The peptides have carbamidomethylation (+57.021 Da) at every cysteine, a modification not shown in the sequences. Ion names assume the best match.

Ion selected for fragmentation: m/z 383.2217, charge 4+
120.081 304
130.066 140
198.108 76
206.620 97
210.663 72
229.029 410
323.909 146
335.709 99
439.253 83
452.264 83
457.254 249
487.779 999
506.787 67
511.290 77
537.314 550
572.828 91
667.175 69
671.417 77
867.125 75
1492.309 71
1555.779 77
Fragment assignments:
y7^2 452.264
y8^2 +A 487.779
y9^2 +V 537.314
y10^2 +A 572.828
b4 457.254
imm. F 120.081
Top candidate: KAWAVARLSQRFP (highly likely)
Formula: C71H112N22O16; Calculated mass: 1528.8627 Da; Precursor error: -3.2 ppm; Share of listed intensity explained: 58%; Bonds covered: 4 of 12

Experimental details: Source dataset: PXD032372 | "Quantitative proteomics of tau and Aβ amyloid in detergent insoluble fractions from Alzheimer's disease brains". Organism(s): Homo sapiens. The sample: material: frontal cortex; clinical group: Alzheimer's disease. Cleavage enzyme: Lys-N. How were the spectra acquired? On Orbitrap Eclipse, using HCD.